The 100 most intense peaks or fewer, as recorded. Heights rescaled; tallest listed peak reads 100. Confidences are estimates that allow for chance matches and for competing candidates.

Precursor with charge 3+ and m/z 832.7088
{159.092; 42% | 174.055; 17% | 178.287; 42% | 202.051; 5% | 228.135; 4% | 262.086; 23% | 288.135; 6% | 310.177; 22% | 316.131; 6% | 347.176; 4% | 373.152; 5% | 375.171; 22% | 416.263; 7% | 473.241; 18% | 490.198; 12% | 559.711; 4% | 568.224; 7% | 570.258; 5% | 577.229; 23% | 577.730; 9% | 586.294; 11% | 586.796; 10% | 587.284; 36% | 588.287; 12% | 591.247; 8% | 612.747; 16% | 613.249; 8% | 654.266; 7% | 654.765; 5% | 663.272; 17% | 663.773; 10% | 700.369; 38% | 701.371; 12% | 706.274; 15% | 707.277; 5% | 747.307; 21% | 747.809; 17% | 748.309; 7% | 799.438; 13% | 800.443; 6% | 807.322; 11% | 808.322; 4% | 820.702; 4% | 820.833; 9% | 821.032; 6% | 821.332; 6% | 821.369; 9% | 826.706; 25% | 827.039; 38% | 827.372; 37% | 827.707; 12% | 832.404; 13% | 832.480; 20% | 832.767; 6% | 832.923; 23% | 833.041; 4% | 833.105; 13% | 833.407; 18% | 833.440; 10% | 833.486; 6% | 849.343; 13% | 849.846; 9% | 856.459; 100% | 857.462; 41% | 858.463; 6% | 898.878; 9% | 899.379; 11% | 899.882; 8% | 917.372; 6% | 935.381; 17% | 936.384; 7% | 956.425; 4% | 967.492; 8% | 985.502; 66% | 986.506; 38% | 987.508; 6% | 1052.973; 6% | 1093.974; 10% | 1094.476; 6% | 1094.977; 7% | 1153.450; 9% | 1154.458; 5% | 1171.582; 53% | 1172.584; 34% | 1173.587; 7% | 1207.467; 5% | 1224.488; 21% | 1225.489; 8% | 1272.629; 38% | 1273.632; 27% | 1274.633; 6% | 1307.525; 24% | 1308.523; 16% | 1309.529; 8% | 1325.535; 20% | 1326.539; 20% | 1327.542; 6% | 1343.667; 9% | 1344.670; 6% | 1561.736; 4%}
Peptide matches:
#1 M(ox)NIDTDTQW(diox)ATWEGVLNYYK, probability 90%
Elemental formula: C111H158N26O38S | Calculated monoisotopic mass: 2495.0951 Da | Precursor error: +3.8 ppm | Share of listed intensity explained: 71% | Bonds covered: 17 of 19 | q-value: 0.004 | Organism: Escherichia coli | Precursor neutral mass: 2495.105 Da | Residues the ladder does not order: M1-N2, Y19-K20
Peak assignments:
ion	m/z
immonium W	159.092
internal NI	228.135
b2	262.086
internal TW	288.135
y2	310.177
internal WE	316.131
a3	347.176
internal WEG	373.152
b3	375.171
y3	473.241
b4	490.198
y4-NH3	570.258
y9²⁺	586.294
y9²⁺+i	586.796
y4	587.284
y4+i	588.287
b5	591.247
y5	700.369
y5+i	701.371
b6	706.274
b6+i	707.277
y6	799.438
y6+i	800.443
b7	807.322
b7+i	808.322
prec-H2O³⁺	826.706
prec-H2O³⁺+i	827.039
prec-H2O³⁺+2i	827.372
prec-H2O³⁺+3i	827.707
y7	856.459
y7+i	857.462
y7+2i	858.463
b8-H2O	917.372
b8	935.381
b8+i	936.384
y8-H2O	967.492
y8	985.502
y8+i	986.506
y8+2i	987.508
y17-NH3²⁺	1052.973
b9	1153.450
b9+i	1154.458
y9	1171.582
y9+i	1172.584
y9+2i	1173.587
b10-NH3	1207.467
b10	1224.488
b10+i	1225.489
y10	1272.629
y10+i	1273.632
y10+2i	1274.633
b11-H2O	1307.525
b11-H2O+i	1308.523
b11-H2O+2i	1309.529
b11	1325.535
b11+i	1326.539
b11+2i	1327.542
y11	1343.667
y11+i	1344.670
y12	1561.736

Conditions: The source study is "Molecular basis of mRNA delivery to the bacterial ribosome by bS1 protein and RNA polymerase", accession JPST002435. Taxonomy: Escherichia coli. Sample details: fraction: peptide SEC fraction 10. Protease used: trypsin. The mass spectrometer used was Orbitrap Fusion Lumos, with HCD as the fragmentation method.